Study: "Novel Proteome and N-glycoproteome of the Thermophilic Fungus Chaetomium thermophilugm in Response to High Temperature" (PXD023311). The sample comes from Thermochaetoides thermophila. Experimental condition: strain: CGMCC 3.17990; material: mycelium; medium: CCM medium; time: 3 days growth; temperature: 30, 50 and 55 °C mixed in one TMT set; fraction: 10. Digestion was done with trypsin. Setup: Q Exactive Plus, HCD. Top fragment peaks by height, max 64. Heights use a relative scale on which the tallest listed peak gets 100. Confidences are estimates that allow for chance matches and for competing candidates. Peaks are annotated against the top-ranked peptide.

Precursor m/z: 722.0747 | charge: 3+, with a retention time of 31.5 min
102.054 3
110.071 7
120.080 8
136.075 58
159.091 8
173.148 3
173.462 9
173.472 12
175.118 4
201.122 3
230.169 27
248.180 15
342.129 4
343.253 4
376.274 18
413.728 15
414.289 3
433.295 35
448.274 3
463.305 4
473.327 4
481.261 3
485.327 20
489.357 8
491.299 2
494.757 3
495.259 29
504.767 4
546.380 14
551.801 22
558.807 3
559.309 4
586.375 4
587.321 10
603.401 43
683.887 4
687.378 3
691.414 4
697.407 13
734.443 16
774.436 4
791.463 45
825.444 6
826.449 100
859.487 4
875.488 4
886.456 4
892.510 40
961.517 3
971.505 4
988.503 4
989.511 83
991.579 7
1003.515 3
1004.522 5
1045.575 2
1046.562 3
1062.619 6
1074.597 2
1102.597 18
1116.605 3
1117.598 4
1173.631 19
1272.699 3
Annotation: 376.274 (y1); 489.357 (y2); 546.380 (y3); 734.443 (y4); 791.463 (y5); 892.510 (y6); 991.579 (y7); 1062.619 (y8); 343.253 (b1); 414.289 (b2); 485.327 (b3); 697.407 (b5); 826.449 (b6); 989.511 (b7); 1102.597 (b8); 1173.631 (b9); 1272.699 (b10); 774.436 (y5-NH3); 875.488 (y6-NH3); 971.505 (b7-H2O); 961.517 (a7); 1074.597 (a8); 201.122 (int. VT); 342.129 (int. PDE); 102.054 (Imm-E); 136.075 (Imm-Y); 230.169 (cleaved tag)
Interpretation: [TMT6plex]-IAAPDEYLAVTGM[Carbamidomethyl]GIK[TMT6plex]
Conf.: 30%
Other possibilities: another sequence or form (prob. 70%)